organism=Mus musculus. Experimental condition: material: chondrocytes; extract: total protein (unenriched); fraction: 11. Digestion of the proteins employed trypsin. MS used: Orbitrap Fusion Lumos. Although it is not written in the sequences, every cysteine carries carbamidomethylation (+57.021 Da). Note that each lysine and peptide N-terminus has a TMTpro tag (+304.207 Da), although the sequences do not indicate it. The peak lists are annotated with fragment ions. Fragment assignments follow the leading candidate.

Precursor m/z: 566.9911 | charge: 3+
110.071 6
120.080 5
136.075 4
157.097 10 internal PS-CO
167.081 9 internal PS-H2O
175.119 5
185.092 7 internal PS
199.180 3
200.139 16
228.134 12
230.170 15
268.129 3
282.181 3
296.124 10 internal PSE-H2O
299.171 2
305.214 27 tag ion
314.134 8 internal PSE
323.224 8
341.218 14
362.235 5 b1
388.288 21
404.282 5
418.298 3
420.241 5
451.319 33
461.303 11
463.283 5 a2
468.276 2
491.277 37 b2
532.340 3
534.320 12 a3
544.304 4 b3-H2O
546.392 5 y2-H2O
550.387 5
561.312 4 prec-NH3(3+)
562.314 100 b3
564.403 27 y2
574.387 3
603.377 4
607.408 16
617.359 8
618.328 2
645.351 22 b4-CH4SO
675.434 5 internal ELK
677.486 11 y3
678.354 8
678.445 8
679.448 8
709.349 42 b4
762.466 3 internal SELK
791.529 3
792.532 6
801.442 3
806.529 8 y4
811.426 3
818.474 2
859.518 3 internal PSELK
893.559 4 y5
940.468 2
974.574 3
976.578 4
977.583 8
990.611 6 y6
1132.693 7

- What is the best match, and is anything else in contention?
  #1 GEAM[+15.9949]PSELKL, high